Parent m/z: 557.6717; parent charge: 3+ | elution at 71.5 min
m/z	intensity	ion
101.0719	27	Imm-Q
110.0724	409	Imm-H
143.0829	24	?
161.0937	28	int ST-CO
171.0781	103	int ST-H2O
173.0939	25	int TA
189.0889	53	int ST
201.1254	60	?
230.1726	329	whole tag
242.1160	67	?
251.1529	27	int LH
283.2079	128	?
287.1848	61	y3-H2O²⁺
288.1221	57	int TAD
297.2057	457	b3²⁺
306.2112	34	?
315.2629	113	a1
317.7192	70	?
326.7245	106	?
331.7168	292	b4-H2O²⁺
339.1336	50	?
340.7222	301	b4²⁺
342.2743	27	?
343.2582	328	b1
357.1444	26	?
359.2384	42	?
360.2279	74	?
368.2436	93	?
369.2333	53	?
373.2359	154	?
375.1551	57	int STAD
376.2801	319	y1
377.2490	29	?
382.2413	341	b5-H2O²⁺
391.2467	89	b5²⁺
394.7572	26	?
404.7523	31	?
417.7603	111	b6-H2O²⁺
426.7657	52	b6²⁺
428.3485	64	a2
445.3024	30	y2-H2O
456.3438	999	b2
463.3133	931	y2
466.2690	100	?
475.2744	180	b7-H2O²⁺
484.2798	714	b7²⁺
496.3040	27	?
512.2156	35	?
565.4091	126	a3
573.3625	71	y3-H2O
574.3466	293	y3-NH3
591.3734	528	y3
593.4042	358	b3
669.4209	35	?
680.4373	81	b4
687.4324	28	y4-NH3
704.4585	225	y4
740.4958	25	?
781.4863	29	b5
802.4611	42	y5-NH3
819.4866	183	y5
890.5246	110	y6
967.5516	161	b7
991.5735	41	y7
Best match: [TMT6plex]-ILHSTADLQSK[TMT6plex]
Confidence: 99%
Not ruled out: none
PTMs: a TMT 6/10/11-plex tag on the N-terminus and a TMT 6/10/11-plex tag on K11; Calculated mass: 1669.9769 Da; Matched intensity: 87%; Backbone bonds with an ion: 10 of 10; Order taken from the database: none

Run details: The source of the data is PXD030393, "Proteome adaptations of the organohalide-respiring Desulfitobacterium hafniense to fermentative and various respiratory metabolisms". The biological material was derived from Desulfitobacterium hafniense DCB-2. Sample conditions: strain: DCB-2; material: cells; extract: OFF-Gel peptide fraction; fraction: 09. Cleaved with trypsin. Spectra were recorded on Orbitrap Fusion Lumos using HCD fragmentation.